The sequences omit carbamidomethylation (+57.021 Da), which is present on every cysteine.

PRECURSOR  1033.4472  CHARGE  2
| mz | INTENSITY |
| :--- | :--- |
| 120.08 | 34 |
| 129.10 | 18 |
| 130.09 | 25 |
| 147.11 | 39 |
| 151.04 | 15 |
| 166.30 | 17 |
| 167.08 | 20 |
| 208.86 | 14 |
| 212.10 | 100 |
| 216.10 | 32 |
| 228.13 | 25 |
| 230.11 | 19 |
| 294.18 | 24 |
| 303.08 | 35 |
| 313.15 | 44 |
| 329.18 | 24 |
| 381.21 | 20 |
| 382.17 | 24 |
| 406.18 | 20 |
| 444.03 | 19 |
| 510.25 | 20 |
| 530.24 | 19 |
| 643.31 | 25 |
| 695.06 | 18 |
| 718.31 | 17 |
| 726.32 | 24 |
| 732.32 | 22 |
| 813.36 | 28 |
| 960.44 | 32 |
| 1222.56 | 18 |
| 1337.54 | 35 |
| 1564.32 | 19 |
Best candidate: PNTSSEIDFDFSSEESFK, 99%
Mods: none; Chemical formula: C90H128N20O36; Calculated monoisotopic mass: 2064.8800 Da; Matched intensity: 59%; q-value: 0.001; Protein match: Acetyl-CoA carboxylase (CUT6, A0A9P8NP38); Species: Aspergillus fumigatus; Neutral mass: 2064.880 Da; Order not shown by the fragments: P1-N2, S4-I7, D8-D10, S13-E14
Matched peaks: y1 147.11, y2 294.18, y3 381.21, y4 510.25, y6 726.32, y7 813.36, y8 960.44, y11 1337.54, b2 212.10, b3 313.15, y1-H2O 129.10, y1-NH3 130.09, b4-H2O 382.17, internal NT 216.10, immonium F 120.08

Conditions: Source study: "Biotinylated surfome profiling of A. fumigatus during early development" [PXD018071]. The sample under study is from Aspergillus fumigatus CEA10. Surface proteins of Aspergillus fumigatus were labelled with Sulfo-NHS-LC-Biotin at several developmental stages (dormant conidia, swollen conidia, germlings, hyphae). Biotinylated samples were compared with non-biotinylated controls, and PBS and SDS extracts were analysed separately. Experimental condition: strain: CEA10; extract: SDS buffer extract. Peptides were generated by digestion with trypsin. Run on Q Exactive HF.